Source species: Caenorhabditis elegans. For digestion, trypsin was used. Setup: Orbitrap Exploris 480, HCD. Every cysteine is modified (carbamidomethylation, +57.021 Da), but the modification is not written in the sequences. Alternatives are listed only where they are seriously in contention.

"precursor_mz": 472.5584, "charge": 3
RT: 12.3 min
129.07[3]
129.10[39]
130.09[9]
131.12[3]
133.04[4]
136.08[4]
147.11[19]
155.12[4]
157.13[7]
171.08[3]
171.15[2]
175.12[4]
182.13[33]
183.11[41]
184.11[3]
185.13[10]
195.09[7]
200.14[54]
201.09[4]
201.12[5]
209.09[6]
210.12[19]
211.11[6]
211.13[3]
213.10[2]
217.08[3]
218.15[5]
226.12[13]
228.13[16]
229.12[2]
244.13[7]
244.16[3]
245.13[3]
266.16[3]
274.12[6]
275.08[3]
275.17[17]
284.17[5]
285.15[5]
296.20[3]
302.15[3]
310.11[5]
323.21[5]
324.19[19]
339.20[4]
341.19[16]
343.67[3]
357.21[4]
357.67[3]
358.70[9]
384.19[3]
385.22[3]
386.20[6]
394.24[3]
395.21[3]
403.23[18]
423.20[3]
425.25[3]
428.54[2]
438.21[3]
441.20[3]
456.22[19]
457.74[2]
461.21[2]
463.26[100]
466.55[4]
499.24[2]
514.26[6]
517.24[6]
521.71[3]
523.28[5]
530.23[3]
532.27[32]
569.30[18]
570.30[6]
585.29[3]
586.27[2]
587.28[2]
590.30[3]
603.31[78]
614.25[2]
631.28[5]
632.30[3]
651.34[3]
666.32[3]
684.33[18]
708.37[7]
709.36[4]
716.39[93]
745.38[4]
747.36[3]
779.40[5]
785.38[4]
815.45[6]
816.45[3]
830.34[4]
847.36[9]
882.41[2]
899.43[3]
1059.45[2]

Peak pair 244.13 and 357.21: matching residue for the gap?
It works out to 113.08, which fits leucine or isoleucine (L/I) (residue mass 113.08).

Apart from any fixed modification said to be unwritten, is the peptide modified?
None to report.

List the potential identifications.
DKLCNTDLDGHK
Conf.: 99%

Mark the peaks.
129.10 [y1-H2O+], 456.22 [y4+], 147.11 [y1+], 684.33 [y6+], 569.30 [y5+], 341.19 [y3+], 226.12 [b2-H2O+], 130.09 [y1-NH3+], 847.36 [b7+], 244.13 [b2+], 517.24 [b4+], 285.15 [y5++], 284.17 [y2+], 631.28 [b5+], 310.11 [internal DGH], 785.38 [y7+], 830.34 [b7-NH3+], 339.20 [b3-H2O+], 133.04 [imm C(cam)], 357.21 [b3+], 466.55 [parent-H2O+++], 666.32 [y6-H2O+], 530.23 [y9++], 899.43 [y8+], 441.20 [y8-H2O++], 423.20 [internal LDGH], 438.21 [y4-H2O+], 357.67 [b6-H2O++], 384.19 [y7-H2O++], 266.16 [y2-H2O+], 521.71 [y9-NH3++], 614.25 [b5-NH3+], 1059.45 [y9+]

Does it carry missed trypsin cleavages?
1 found, after K2.

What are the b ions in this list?
b2, b3, b4, b5 and b7.